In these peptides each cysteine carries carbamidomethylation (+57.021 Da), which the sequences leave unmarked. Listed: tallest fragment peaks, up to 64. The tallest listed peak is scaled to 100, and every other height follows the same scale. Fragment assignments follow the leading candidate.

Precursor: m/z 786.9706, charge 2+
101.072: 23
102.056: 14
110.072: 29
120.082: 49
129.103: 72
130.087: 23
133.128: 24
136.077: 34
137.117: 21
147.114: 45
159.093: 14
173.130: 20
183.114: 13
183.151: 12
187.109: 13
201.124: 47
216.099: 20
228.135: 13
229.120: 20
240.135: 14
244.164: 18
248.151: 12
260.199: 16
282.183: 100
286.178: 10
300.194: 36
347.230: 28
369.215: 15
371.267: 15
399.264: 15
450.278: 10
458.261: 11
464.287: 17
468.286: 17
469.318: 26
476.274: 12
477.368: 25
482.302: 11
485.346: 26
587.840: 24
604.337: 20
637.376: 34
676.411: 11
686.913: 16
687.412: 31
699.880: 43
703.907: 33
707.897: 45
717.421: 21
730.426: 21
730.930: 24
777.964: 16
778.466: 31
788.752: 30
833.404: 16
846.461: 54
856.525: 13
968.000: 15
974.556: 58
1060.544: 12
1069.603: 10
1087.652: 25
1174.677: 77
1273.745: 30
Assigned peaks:
ion	m/z
y1 +K	147.114
y2 +L	260.199
y3 +S	347.230
y4 +E	476.274
y5 +Q	604.337
y6 +I	717.421
y7 +E	846.461
y8 +K	974.556
y9 +L	1087.652
y10 +S	1174.677
y10++	587.840
y11 +V	1273.745
y11++	637.376
y12++ +V	686.913
y13++ +S	730.426
b2 +LS	201.124
b3 +V	300.194
b4 +V	399.264
b8	856.525
y1-H2O	129.103
y1-NH3	130.087
y4-H2O	458.261
b2-H2O	183.114
b3-H2O	282.183
b5-H2O	468.286
a2	173.130
a4	371.267
prec-H2O++	777.964
int SV	187.109
int SVV	286.178
immonium Q	101.072
immonium E	102.056
y13++ M+1	730.930
prec-H2O++ M+1	778.466
Proposed sequence: LSVVSLKEIQESLK
ID confidence: very strong, 99%
Modifications: none | Elemental formula: C70H125N17O23 | Monoisotopic mass: 1571.9134 Da | Precursor mass error: +8.4 ppm | Intensity explained: 60% | Cleavages seen: 13 of 13 | Protein match: Kinetochore protein Nuf2 (NUF2, Q9BZD4) | Protein positions: 228-241 | Protein's organism: Homo sapiens | Measured neutral mass: 1571.927 Da | Order taken from the database: none

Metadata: Origin (species): Homo sapiens. The study asks which proteins lenalidomide targets for ubiquitination and degradation in myeloid cells relevant to del(5q) myelodysplastic syndrome. Triplex SILAC-labelled cells treated with DMSO or lenalidomide at several doses were mixed and analysed both after diGly (K-ε-GG) ubiquitin remnant enrichment and at the whole proteome level, each with two label-swapped replicates and basic reversed-phase fractionation. Recorded for this sample: extract: whole proteome; method: triplex SILAC (light/medium/heavy), basic reversed-phase fractionation, Q Exactive; silac mix: light DMSO, medium lenalidomide 1 uM, heavy lenalidomide 10 uM; fraction: 22. The proteins had been digested by trypsin. Fragmentation by HCD.